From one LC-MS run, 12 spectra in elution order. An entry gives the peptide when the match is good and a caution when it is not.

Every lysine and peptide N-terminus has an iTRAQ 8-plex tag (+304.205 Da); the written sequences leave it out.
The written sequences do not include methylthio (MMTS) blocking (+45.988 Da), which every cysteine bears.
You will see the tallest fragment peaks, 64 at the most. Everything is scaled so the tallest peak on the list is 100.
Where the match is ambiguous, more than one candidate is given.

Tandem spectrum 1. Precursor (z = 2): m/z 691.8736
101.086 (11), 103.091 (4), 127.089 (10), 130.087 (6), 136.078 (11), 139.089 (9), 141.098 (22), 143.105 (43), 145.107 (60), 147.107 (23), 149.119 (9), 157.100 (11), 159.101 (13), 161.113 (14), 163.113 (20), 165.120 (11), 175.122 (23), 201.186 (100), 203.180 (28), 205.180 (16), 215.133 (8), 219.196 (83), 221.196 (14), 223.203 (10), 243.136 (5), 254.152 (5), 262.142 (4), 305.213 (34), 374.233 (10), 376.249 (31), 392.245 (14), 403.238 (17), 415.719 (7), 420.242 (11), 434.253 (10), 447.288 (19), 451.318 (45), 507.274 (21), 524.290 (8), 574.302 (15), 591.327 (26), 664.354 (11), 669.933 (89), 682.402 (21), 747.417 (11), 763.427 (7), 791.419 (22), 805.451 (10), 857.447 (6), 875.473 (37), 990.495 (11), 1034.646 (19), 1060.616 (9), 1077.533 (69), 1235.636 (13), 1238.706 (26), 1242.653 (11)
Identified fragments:
* 175.12 = y1
* 591.33 = y5
* 747.42 = y7
* 875.47 = y8
* 990.50 = y9
* 392.25 = b1
* 507.27 = b2
* 791.42 = b5
* 574.30 = y5-NH3
* 763.43 = a5
* 136.08 = Imm-Y
* 305.21 = whole tag
Rank 1: SDQGVPVGYR via the M+1 peak
Match confidence: 99%
Modifications: only the fixed ones; Calculated mass: 1380.7304 Da

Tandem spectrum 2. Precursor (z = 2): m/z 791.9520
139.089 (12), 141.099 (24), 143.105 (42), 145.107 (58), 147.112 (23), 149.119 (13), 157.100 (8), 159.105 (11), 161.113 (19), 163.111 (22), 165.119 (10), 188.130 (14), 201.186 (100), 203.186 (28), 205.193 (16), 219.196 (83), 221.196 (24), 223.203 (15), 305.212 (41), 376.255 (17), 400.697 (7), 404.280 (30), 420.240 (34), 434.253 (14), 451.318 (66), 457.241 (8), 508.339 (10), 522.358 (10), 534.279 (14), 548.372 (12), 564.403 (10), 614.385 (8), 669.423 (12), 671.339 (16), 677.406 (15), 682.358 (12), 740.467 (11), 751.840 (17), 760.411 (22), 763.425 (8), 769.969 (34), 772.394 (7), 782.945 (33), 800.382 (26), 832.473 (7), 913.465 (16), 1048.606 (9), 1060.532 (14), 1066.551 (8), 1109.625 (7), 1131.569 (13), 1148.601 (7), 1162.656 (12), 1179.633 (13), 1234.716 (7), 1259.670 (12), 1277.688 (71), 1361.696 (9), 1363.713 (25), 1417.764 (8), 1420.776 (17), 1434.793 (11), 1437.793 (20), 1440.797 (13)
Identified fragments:
* 451.32 = y1
* 522.36 = y2
* 669.42 = y3
* 1048.61 = y6
* 1162.66 = y7
* 420.24 = b1
* 534.28 = b2
* 671.34 = b3
* 800.38 = b4
* 400.70 = b4²⁺
* 913.47 = b5
* 457.24 = b5²⁺
* 1060.53 = b6
* 1131.57 = b7
* 305.21 = whole tag
Rank 1: DNHEIFAK via the M+1 peak
Match confidence: 99%
Modifications: only the fixed ones; Calculated mass: 1580.8772 Da

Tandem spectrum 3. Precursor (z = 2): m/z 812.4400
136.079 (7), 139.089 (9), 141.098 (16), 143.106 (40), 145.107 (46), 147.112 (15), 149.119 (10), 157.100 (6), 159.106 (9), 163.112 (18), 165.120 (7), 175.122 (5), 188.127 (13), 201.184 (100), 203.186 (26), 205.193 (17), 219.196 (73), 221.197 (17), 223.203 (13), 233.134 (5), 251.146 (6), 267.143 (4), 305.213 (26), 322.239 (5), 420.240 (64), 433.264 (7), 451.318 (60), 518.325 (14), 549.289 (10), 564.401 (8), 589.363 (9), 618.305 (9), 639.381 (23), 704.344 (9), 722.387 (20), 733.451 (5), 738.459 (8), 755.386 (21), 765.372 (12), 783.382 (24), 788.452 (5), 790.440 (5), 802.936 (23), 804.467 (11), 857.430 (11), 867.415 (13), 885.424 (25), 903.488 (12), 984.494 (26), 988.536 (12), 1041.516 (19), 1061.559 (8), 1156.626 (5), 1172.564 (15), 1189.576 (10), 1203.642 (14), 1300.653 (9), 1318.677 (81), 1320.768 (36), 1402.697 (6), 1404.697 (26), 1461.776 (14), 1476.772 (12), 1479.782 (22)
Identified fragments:
* 451.32 = y1
* 639.38 = y3
* 988.54 = y6
* 1203.64 = y8
* 420.24 = b1
* 885.42 = b5
* 984.49 = b6
* 1041.52 = b7
* 1172.56 = b8
* 618.31 = b3-NH3
* 704.34 = b4-H2O
* 867.42 = b5-H2O
* 857.43 = a5
* 802.94 = prec-H2O²⁺
* 136.08 = Imm-Y
* 305.21 = whole tag
Rank 1: DSQSYVGMK via the M+1 peak
Match confidence: 99%
Modifications: only the fixed ones; Calculated mass: 1621.8595 Da

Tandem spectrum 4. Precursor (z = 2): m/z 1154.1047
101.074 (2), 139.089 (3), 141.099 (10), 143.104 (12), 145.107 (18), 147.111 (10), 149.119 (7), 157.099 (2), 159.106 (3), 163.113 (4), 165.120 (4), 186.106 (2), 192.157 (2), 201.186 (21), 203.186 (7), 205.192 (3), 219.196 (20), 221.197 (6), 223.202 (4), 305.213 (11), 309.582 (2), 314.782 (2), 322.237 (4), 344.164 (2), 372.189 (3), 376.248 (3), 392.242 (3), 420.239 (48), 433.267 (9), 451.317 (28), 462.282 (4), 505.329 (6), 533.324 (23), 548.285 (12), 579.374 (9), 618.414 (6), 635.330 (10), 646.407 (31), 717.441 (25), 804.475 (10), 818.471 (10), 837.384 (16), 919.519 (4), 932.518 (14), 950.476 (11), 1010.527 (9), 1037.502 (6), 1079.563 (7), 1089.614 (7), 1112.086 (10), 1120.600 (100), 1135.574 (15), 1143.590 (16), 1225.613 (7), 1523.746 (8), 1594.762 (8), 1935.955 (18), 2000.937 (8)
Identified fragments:
* 451.32 = y1
* 579.37 = y2
* 1010.53 = y6
* 420.24 = b1
* 533.32 = b2
* 646.41 = b3
* 717.44 = b4
* 804.48 = b5
* 1079.56 = b7
* 1120.60 = y7-H2O
* 1523.75 = y11-CH4SO
* 392.24 = a1
* 505.33 = a2
* 618.41 = a3
* 1143.59 = prec-H2O²⁺
* 305.21 = whole tag
Rank 1: DLLASM(ox)QSQSESQQK via the M+3 peak
Match confidence: 98%
Modifications: oxidation on M6; Calculated mass: 2303.1888 Da

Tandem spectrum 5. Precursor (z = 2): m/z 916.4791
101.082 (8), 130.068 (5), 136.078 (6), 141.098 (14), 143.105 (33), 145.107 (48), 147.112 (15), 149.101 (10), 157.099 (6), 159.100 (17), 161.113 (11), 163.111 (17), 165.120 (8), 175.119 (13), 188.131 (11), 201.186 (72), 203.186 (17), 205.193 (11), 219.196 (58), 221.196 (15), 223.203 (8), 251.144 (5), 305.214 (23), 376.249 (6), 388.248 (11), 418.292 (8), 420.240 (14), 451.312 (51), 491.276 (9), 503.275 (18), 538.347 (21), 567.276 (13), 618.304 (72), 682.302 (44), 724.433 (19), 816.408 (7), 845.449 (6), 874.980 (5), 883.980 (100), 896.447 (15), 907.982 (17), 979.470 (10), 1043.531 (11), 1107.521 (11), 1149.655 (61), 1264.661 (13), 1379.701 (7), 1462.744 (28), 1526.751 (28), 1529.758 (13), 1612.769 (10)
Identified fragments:
* 451.31 = y1
* 538.35 = y2
* 724.43 = y3
* 1149.66 = y7
* 1264.66 = y8
* 1379.70 = y9
* 567.28 = b2
* 682.30 = b3
* 979.47 = b6
* 1107.52 = b7
* 503.28 = b2-CH4SO
* 618.30 = b3-CH4SO
* 1043.53 = b7-CH4SO
* 883.98 = prec-CH4SO²⁺
* 305.21 = whole tag
Rank 1: M(ox)DDPTVQWSK via the M+1 peak
Match confidence: 99%
Modifications: oxidation on M1; Calculated mass: 1829.9443 Da

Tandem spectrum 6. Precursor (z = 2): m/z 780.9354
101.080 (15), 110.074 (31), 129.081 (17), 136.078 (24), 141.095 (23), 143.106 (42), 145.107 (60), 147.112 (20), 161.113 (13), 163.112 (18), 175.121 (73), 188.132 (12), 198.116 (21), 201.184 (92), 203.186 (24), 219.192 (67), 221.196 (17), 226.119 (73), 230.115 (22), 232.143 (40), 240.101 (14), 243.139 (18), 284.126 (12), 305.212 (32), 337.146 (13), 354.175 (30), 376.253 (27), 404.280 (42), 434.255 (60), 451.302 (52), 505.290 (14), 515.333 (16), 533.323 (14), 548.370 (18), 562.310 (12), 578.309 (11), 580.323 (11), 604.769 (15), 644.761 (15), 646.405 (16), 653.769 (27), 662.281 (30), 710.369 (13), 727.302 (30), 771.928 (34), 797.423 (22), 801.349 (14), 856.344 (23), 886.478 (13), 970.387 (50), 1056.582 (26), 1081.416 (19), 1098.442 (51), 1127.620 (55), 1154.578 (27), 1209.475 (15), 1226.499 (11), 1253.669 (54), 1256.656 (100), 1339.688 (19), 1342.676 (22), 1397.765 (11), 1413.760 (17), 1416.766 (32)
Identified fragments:
* 175.12 = y1
* 232.14 = y2
* 797.42 = y7
* 1154.58 = y10
* 404.28 = b1
* 646.41 = b3
* 110.07 = Imm-H
* 305.21 = whole tag
Rank 1: VLEDTHVIDGR via the M+3 peak
Match confidence: 60%

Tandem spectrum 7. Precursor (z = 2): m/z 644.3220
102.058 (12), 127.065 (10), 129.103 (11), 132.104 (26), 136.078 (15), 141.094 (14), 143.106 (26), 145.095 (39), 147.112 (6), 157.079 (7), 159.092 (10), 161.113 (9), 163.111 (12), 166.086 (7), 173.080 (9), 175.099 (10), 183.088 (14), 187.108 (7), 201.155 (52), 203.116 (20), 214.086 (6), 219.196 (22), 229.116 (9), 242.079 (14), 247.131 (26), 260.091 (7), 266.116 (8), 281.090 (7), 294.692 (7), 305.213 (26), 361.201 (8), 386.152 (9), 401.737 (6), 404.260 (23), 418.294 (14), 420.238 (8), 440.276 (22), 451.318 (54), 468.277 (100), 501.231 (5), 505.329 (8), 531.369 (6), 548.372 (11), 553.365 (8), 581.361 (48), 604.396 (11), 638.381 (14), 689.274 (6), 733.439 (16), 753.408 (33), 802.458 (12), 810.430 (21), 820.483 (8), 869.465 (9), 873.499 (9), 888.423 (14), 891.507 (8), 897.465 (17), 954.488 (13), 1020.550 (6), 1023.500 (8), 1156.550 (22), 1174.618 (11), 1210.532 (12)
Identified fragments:
* 132.10 = y1
* 247.13 = y2
* 468.28 = b1
* 581.36 = b2
* 638.38 = b3
* 753.41 = b4
* 810.43 = b5
* 897.47 = b6
* 954.49 = b7
* 1156.55 = b9
* 229.12 = y2-H2O
* 689.27 = y8-H2O
* 1023.50 = b8-H2O
* 440.28 = a1
* 553.37 = a2
* 869.47 = a6
* 136.08 = Imm-Y
* 305.21 = whole tag
Rank 1: YIGDGSGSDL
Match confidence: 99%
Modifications: only the fixed ones; Calculated mass: 1286.6297 Da

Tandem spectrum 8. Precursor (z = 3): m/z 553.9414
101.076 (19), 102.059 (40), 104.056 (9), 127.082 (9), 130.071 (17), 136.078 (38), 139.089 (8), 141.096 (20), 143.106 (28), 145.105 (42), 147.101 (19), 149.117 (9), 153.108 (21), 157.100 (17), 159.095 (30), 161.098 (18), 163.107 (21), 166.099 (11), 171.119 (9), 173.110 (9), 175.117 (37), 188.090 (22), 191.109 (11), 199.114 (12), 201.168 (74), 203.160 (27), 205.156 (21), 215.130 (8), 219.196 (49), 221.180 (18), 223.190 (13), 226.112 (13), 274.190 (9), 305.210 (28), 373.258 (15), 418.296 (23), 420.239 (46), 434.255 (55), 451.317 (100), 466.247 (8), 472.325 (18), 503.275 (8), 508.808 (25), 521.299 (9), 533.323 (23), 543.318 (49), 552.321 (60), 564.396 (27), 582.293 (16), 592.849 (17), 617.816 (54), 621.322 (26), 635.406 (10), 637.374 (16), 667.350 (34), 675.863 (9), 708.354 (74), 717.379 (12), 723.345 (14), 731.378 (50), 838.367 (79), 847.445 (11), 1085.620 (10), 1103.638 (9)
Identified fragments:
* 175.12 = y1
* 274.19 = y2
* 373.26 = y3
* 472.33 = y4
* 621.32 = y5
* 708.35 = y6
* 434.26 = b1
* 723.35 = b4
* 838.37 = b5
* 503.28 = b2-H2O
Rank 1: ESSDDISCVVVR via the M+1 peak
Match confidence: 99%
Modifications: only the fixed ones; Calculated mass: 1657.7958 Da

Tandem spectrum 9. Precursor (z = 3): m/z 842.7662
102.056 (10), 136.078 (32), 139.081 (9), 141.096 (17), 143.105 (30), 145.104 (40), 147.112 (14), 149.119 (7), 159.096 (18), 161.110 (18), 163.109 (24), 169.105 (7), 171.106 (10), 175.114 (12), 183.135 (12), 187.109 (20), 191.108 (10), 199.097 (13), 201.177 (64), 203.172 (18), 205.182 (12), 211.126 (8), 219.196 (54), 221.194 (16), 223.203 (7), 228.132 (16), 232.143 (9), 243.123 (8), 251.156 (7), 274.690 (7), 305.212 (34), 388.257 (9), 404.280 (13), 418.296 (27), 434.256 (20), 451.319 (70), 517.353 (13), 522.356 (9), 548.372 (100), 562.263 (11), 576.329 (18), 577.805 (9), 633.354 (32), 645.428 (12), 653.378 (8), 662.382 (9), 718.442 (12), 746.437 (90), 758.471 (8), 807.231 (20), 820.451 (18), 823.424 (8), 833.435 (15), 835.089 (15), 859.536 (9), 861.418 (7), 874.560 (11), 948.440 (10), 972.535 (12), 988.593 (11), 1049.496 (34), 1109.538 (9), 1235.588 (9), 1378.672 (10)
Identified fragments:
* 451.32 = y1
* 548.37 = y2
* 274.69 = y2²⁺
* 388.26 = y4²⁺
* 874.56 = y5
* 434.26 = b1
* 576.33 = b3
* 633.35 = b4
* 746.44 = b5
* 972.54 = b7
* 758.47 = y4-NH3
* 718.44 = a5
* 102.06 = Imm-E
* 305.21 = whole tag
Rank 1: EAAGIPESCNDDVVQVPK via the M+1 peak
Match confidence: 95%
Modifications: only the fixed ones; Calculated mass: 2524.2763 Da; Source protein: Putative major facilitator, sugar transporter, major facilitator superfamily (Lalb_Chr01g0002661, A0A6A4R4Z5)

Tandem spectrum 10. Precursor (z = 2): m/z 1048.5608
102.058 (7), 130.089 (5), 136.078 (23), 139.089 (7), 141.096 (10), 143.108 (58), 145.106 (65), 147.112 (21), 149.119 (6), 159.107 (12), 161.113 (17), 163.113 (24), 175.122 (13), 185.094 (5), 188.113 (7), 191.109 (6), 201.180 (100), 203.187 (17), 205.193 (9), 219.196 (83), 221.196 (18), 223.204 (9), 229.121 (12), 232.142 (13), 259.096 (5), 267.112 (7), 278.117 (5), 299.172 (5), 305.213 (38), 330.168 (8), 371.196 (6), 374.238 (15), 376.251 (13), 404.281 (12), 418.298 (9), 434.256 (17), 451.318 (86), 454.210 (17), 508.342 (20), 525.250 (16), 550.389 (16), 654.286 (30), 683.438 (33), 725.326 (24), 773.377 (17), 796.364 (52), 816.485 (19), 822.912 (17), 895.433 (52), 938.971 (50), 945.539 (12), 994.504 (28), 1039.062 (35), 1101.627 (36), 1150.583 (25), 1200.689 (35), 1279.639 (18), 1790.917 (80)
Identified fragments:
* 451.32 = y1
* 550.39 = y2
* 816.49 = y4
* 945.54 = y5
* 1101.63 = y7
* 1200.69 = y8
* 454.21 = b1
* 525.25 = b2
* 654.29 = b3
* 725.33 = b4
* 796.36 = b5
* 895.43 = b6
* 994.50 = b7
* 1150.58 = b9
* 1279.64 = b10
* 773.38 = b12²⁺
* 822.91 = b13²⁺
* 1039.06 = prec-H2O²⁺
* 371.20 = int(EAAV)
* 305.21 = whole tag
Rank 1: CAEAAVVGVEHEVK via the M+1 peak
Match confidence: 99%
Modifications: only the fixed ones; Calculated mass: 2094.1063 Da

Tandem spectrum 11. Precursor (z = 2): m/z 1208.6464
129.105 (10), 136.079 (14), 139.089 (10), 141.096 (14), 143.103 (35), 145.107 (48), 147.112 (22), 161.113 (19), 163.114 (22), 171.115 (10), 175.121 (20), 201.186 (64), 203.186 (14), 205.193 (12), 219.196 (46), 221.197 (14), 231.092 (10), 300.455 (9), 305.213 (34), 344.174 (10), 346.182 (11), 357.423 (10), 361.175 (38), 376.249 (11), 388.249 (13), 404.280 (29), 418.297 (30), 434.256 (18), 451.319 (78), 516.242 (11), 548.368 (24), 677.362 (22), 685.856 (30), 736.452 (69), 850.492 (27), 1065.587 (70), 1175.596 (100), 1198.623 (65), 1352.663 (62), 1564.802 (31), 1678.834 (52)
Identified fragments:
* 451.32 = y1
* 736.45 = y4
* 850.49 = y5
* 418.30 = b1
* 1352.66 = b9
* 1564.80 = b11
* 1678.83 = b12
* 305.21 = whole tag
Rank 1: LEEGEDFIDVLNPSTK via the M+2 peak
Match confidence: 60%

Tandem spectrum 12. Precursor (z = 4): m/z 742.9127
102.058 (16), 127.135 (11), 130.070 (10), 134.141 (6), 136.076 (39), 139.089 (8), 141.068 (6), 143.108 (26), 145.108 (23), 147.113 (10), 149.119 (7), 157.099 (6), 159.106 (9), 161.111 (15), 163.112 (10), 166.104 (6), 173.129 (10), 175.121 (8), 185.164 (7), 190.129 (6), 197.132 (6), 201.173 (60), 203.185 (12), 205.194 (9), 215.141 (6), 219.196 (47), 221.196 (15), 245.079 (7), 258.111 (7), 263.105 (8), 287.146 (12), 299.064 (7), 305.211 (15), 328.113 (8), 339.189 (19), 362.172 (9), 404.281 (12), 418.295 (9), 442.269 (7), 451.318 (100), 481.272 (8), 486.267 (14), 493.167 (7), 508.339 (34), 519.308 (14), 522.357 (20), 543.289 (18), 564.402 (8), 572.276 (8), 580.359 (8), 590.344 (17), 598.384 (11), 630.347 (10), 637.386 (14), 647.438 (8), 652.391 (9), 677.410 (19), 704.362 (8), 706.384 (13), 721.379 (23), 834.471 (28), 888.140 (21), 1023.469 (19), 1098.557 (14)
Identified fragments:
* 451.32 = y1
* 522.36 = y2
* 637.39 = y3
* 404.28 = b1
* 519.31 = b2
* 590.34 = b3
* 721.38 = b4
* 834.47 = b5
* 486.27 = b6²⁺
* 543.29 = b7²⁺
* 630.35 = b11³⁺
* 706.38 = b13³⁺
* 305.21 = whole tag
Rank 1: VDAMLHNLEKEIDDVDAK via the M+1 peak
Match confidence: 99%
Modifications: only the fixed ones; Calculated mass: 2966.6151 Da

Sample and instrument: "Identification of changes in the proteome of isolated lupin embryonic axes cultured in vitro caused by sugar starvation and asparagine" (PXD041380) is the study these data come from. Organisms in this study: Lupinus albus and Lupinus mutabilis. The study asks how sugar starvation and asparagine feeding change the proteome of lupin embryonic axes, with a focus on lipid breakdown, peroxisomes and autophagy. Embryonic axes of white lupin and Andean lupin were isolated from imbibed seeds and cultured for 96 h in the dark on Heller medium with or without 60 mM sucrose, each with or without 35 mM asparagine. Proteins were compared by multiplexed iTRAQ labelling in three independent experiments. Axes ground in liquid nitrogen, Tris buffer extraction, TCA/acetone precipitation, FASP digestion, iTRAQ 8plex labelling, pooled, high-pH reversed-phase fractionation (25 fractions), LC-MS/MS on Q Exactive. enzyme=trypsin. Analysis was carried out on Q Exactive.